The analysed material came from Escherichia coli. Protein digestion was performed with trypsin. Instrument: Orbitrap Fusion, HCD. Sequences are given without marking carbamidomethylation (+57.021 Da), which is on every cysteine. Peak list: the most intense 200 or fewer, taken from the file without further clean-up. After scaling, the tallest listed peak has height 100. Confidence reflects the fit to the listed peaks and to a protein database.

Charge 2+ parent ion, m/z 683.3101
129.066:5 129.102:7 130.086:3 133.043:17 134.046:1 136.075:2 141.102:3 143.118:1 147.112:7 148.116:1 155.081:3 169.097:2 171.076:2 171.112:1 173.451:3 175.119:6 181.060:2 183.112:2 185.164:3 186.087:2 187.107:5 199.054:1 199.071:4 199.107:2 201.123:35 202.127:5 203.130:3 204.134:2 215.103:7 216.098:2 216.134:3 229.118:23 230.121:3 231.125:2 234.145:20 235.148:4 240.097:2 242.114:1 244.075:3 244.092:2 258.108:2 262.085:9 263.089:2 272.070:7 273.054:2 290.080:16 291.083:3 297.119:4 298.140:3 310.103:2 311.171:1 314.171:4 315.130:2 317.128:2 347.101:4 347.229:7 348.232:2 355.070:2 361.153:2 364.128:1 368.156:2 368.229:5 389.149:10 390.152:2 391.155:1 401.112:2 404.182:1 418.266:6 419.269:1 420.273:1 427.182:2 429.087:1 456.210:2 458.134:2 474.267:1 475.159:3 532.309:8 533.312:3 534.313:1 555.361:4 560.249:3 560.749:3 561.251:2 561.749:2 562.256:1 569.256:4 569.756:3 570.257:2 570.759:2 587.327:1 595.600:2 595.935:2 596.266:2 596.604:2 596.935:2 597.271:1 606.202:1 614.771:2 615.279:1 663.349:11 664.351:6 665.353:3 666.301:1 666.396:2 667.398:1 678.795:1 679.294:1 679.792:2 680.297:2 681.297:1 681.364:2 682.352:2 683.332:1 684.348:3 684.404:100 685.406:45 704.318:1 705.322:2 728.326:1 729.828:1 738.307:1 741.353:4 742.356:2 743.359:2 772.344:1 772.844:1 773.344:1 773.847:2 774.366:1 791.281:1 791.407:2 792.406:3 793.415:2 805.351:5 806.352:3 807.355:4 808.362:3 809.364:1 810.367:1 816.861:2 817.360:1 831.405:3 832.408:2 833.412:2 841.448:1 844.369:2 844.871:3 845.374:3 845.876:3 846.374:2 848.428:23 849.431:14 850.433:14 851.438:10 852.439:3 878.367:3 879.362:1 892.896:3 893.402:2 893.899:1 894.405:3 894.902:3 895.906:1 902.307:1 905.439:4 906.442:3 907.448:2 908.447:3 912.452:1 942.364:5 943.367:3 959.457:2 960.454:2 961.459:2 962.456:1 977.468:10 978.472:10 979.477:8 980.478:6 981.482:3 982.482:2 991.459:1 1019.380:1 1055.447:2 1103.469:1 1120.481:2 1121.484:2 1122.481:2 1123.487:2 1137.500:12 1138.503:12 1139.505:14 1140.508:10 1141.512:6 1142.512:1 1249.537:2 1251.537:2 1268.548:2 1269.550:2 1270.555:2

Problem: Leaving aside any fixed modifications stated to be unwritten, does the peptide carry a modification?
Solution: No.

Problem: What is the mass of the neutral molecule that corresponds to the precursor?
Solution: The expression (m/z − 1.00728) × 2 evaluates to 1364.606 Da.

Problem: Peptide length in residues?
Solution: Number of residues: 12.

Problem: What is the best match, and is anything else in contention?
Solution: VECEGQMNALSK [0.99]

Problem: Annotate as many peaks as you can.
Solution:
201.123: a(2)
229.118: b(2)
848.428: y(8)
234.145: y(2)
133.043: immonium C(cam)
290.080: int(EC)
850.433: y(8) 2nd isotope
1139.505: y(10) 2nd isotope
849.431: y(8) isotope
1138.503: y(10) isotope
1137.500: y(10)
663.349: y(6)
977.468: y(9)
851.438: y(8) 3rd isotope
1140.508: y(10) 3rd isotope
389.149: b(3)
978.472: y(9) isotope
262.085: int(EC-CO)
979.477: y(9) 2nd isotope
532.309: y(5)
147.112: y(1)
272.070: int(EC-H2O)
129.102: y(1)-H2O
347.229: y(3)
664.351: y(6) isotope
980.478: y(9) 3rd isotope
418.266: y(4)
202.127: a(2) isotope
569.256: y(10)++
235.148: y(2) isotope
347.101: int(CEG)
297.119: int(EGQ-H2O)
230.121: b(2) isotope
665.353: y(6) 2nd isotope
533.312: y(5) isotope
475.159: int(CEGQ)
831.405: y(8)-NH3
569.756: y(10)++ isotope
216.134: y(2)-H2O
560.749: y(10)-H2O++ isotope
130.086: y(1)-NH3
560.249: y(10)-H2O++
291.083: int(EC) isotope
361.153: a(3)
570.759: y(10)++ 3rd isotope
317.128: int(GQM)
186.087: int(GQ)
561.749: y(10)-H2O++ 3rd isotope
570.257: y(10)++ 2nd isotope
1122.481: y(10)-NH3 2nd isotope
390.152: b(3) isotope
315.130: int(EGQ)
959.457: y(9)-H2O
348.232: y(3) isotope
832.408: y(8)-NH3 isotope
1121.484: y(10)-NH3 isotope
561.251: y(10)-H2O++ 2nd isotope
960.454: y(9)-H2O isotope
1123.487: y(10)-NH3 3rd isotope
1120.481: y(10)-NH3
791.407: y(7)
263.089: int(EC-CO) isotope
833.412: y(8)-NH3 2nd isotope
534.313: y(5) 2nd isotope
419.269: y(4) isotope
148.116: y(1) isotope
134.046: immonium C(cam) isotope
391.155: b(3) 2nd isotope